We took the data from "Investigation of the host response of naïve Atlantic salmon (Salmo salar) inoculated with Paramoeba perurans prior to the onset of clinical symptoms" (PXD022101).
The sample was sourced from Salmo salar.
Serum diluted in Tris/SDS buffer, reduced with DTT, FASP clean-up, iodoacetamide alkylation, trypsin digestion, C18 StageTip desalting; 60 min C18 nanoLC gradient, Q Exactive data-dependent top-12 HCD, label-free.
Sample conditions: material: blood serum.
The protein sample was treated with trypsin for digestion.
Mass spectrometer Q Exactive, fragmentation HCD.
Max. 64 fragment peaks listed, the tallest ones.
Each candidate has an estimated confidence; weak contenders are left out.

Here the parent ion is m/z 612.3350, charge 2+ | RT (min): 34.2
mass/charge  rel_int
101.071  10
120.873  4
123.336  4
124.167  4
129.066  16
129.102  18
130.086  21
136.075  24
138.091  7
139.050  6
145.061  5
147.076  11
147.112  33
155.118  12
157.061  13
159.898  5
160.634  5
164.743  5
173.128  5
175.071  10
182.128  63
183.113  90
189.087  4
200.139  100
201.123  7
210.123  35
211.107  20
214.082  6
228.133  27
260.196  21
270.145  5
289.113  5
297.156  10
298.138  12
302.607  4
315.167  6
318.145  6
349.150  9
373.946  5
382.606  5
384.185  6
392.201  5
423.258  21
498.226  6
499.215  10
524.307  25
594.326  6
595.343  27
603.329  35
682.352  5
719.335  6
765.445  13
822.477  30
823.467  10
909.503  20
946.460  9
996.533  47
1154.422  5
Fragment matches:
  147.112 y1
  260.196 y2
  423.258 y3
  524.307 y4
  595.343 y5
  765.445 y7
  822.477 y8
  909.503 y9
  996.533 y10
  228.133 b2
  315.167 b3
  129.102 y1-H2O
  130.086 y1-NH3
  210.123 b2-H2O
  211.107 b2-NH3
  297.156 b3-H2O
  298.138 b3-NH3
  384.185 b4-H2O
  498.226 b6-H2O
  499.215 b6-NH3
  682.352 b8-H2O
  946.460 b10-H2O
  101.071 a1
  200.139 a2
  603.329 parent-H2O++
  145.061 internal-SG
  147.076 internal-SS-CO
  157.061 internal-SS-H2O
  175.071 internal-SS
  289.113 internal-SSGG
  136.075 imm Y
ID: QVSSGGLATYLK (0.99)
Modified residues: none
Mass error: -0.2 ppm
Share of listed intensity explained: 67%
Protein: Complement C1q subcomponent subunit C (c1qc, A0ABM3CI90)
Protein positions: 198-209
Order not shown by the fragments: Q1-V2, G6-L7